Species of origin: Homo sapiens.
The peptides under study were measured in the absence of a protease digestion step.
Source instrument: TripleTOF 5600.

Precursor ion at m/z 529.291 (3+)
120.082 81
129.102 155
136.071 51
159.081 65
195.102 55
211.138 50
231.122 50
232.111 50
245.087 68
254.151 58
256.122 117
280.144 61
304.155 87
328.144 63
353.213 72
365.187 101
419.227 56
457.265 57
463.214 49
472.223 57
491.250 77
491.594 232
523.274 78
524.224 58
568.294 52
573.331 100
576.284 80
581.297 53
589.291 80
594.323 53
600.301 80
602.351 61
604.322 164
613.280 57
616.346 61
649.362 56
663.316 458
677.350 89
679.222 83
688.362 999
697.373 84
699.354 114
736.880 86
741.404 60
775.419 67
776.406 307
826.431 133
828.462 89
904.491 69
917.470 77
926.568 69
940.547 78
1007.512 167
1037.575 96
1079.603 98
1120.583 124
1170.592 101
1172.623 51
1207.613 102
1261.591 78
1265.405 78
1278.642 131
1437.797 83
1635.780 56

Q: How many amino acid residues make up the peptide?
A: The peptide is 15 residues long.

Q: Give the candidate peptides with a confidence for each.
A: LPPASLCKLSSARWG (high)

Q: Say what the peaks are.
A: 211.138 b2, 232.111 CK internal, 256.122 PAS internal, 472.223 y4-NH3, 491.594 y14+++, 523.274 parent-H2O+++, 576.284 y5, 604.322 y11++, 663.316 y6, 688.362 y13++, 736.880 y14++, 776.406 y7, 904.491 y8, 1007.512 y9, 1079.603 b11-H2O, 1120.583 y10, 1207.613 y11, 1261.591 y12-NH3, 1278.642 y12